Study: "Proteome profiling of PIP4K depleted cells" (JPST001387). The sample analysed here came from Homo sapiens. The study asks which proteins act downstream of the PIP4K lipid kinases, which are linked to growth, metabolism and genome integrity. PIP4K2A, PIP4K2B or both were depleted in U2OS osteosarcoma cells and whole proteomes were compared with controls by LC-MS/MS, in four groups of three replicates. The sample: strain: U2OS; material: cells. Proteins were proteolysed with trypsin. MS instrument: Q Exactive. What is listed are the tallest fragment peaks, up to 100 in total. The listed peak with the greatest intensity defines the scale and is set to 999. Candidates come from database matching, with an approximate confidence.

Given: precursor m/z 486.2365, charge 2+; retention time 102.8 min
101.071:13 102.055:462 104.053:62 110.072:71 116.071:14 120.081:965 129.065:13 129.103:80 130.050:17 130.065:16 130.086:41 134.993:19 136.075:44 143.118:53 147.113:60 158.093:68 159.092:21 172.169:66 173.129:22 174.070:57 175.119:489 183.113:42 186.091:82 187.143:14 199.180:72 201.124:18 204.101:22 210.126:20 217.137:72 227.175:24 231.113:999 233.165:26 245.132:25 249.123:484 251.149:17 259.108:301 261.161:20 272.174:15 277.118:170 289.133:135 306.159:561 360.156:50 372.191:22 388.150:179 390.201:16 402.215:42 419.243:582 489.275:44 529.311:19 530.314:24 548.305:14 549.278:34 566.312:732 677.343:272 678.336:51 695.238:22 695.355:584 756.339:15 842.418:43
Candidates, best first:
1) EFEFLMR - very strong
Theoretical neutral mass: 970.4582 Da; Error: +0.2 ppm; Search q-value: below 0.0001; Protein match: Forkhead box protein K1 (FOXK1, P85037); Order not shown by the fragments: none
Peak annotations:
mz,ion
102.055,a1
104.053,imm M
120.081,imm F
158.093,y1-NH3
175.119,y1
217.137,int. LM-CO
233.165,int. FL-CO
245.132,int. LM
249.123,a2
259.108,b2-H2O
261.161,int. FL
277.118,b2
289.133,y2-NH3
306.159,y2
372.191,int. EFL-H2O
388.150,b3-H2O
390.201,int. EFL
402.215,y3-NH3
419.243,y3
548.305,y4-H2O
566.312,y4
677.343,y5-H2O
695.355,y5
842.418,y6